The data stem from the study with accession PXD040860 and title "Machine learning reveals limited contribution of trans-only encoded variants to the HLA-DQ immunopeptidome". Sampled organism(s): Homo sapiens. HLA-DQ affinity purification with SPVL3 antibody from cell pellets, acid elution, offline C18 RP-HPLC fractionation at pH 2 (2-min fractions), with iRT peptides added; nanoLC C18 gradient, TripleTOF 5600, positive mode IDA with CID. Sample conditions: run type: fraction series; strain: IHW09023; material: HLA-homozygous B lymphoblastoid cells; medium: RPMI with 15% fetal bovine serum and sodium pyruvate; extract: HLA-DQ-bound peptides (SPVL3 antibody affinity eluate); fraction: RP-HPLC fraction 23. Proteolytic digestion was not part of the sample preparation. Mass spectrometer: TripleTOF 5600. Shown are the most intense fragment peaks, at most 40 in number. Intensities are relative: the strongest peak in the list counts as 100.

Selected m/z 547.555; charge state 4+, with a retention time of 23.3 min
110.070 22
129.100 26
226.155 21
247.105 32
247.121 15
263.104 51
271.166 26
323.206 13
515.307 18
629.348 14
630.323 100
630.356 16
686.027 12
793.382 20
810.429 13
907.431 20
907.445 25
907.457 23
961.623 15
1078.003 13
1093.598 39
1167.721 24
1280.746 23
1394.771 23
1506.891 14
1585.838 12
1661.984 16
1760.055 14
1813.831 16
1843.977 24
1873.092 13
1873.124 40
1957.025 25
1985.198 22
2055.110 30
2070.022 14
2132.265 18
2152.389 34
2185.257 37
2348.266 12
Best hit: GRTLSDYNIQKESTLHLVL
Conf.: 90%
Could also be: none
Modified residues: none
Theoretical neutral mass: 2186.1695 Da
Matched intensity: 30%
Cleavages seen: 7 of 18
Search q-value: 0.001
Marked peaks: 110.070 -> Imm-H, 515.307 -> b5, 630.323 -> b6, 686.027 -> b18^3, 793.382 -> b7, 907.431 -> b8, 1280.746 -> y11, 1394.771 -> y12, 1843.977 -> b16, 1957.025 -> b17